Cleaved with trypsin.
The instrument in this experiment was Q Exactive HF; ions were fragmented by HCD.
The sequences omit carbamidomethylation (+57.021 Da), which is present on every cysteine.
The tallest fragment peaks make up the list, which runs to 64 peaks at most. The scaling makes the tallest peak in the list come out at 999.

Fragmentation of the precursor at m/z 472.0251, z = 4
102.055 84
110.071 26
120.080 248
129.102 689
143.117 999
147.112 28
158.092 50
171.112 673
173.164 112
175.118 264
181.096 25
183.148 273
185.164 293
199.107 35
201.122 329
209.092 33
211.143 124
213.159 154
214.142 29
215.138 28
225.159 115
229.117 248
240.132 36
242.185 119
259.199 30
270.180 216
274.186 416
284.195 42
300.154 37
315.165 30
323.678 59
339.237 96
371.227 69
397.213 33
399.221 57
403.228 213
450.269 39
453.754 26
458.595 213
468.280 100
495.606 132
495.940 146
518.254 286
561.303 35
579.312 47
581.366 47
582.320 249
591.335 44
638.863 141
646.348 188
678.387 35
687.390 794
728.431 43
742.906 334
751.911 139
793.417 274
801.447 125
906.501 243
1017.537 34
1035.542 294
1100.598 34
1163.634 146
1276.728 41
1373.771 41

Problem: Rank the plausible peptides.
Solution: LGLVEPLKELFKDEVR 99%

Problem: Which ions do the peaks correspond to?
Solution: {"143.117": "a2", "687.390": "y11^2", "171.112": "b2", "274.186": "y2", "742.906": "y12-H2O^2", "201.122": "int(VE-CO)", "1035.542": "y8", "185.164": "int(LV-CO)", "518.254": "y4", "793.417": "y6", "183.148": "int(PL-CO)", "175.118": "y1", "582.320": "y9^2", "229.117": "int(VE)", "120.080": "imm(F)", "906.501": "y7", "270.180": "int(GLV)", "458.595": "y11^3", "403.228": "y3", "646.348": "y5", "213.159": "int(LV)", "1163.634": "y9", "638.863": "y10^2", "751.911": "y12^2", "801.447": "y13^2", "211.143": "int(PL)", "242.185": "int(LK)", "468.280": "int(EPLK)", "339.237": "int(PLK)", "102.055": "imm(E)", "371.227": "int(LKE)", "323.678": "y5^2", "399.221": "int(GLVE)", "158.092": "y1-NH3", "581.366": "int(PLKEL)", "591.335": "y15^3", "728.431": "int(PLKELF)", "284.195": "b3", "1276.728": "y10", "1373.771": "y11", "678.387": "y11-H2O^2", "1017.537": "y8-H2O", "397.213": "y6^2", "315.165": "y5-NH3^2", "453.754": "y7^2"}

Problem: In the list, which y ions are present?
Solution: y1, y2, y3, y4, y5, y6, y7, y8, y9, y10, y11, y12, y13 and y15.